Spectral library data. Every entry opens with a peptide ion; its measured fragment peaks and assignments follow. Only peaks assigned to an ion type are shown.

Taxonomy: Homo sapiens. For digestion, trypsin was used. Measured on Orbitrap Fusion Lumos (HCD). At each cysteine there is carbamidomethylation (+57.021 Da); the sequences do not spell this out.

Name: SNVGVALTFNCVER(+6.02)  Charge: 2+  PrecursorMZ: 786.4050
120.081: 32 <imm F>
181.140: 25 <y1>
202.083: 100 <b2>
284.126: 16 <b3-NH3>
301.152: 15 <b3>
340.162: 15 <b4-H2O>
341.146: 28 <b4-NH3>
358.173: 28 <b4>
683.326: 15 <y5>
830.396: 35 <y6>
931.443: 63 <y7>
1044.527: 51 <y8>
1115.563: 94 <y9>
1214.636: 15 <y10>
1271.656: 52 <y11>
Confidence: 99%

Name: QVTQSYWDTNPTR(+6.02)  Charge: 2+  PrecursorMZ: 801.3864
136.076: 9 <imm Y>
181.140: 17 <y1>
200.140: 79 <a2>
210.124: 24 <b2-H2O>
211.108: 14 <b2-NH3>
212.103: 12 <internal NP>
228.135: 25 <b2>
230.114: 28 <internal TQ>
299.136: 14 <internal TQS-H2O>
311.172: 25 <b3-H2O>
312.156: 21 <b3-NH3>
317.146: 10 <internal TQS>
329.182: 14 <b3>
362.214: 25 <y3-NH3>
379.240: 41 <y3>
439.232: 8 <b4-H2O>
476.258: 13 <y4-NH3>
493.283: 17 <y4>
527.247: 9 <b5-NH3>
594.332: 100 <y5>
709.359: 50 <y6>
792.382: 14 <prec-H2O++>
792.884: 15 <prec-H2O++ isotope>
895.439: 78 <y7>
1058.502: 53 <y8>
1145.534: 84 <y9>
1256.567: 16 <y10-NH3>
1273.592: 23 <y10>
1374.641: 85 <y11>
Confidence: 99%

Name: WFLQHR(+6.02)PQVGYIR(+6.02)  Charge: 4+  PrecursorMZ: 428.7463
136.076: 36 <imm Y>
159.092: 70 <imm W>
181.140: 46 <y1>
242.151: 15 <internal LQ>
277.197: 15 <y2-NH3>
294.224: 31 <y2>
300.189: 11 <internal HR(+6.02)>
457.289: 29 <y3>
500.810: 29 <y8++>
514.310: 100 <y4>
541.787: 19 <b8-NH3++>
569.340: 89 <y9++>
613.379: 21 <y5>
624.857: 45 <y10-NH3++>
633.369: 82 <y10++>
689.912: 24 <y11++>
838.491: 40 <y7>
Confidence: 99%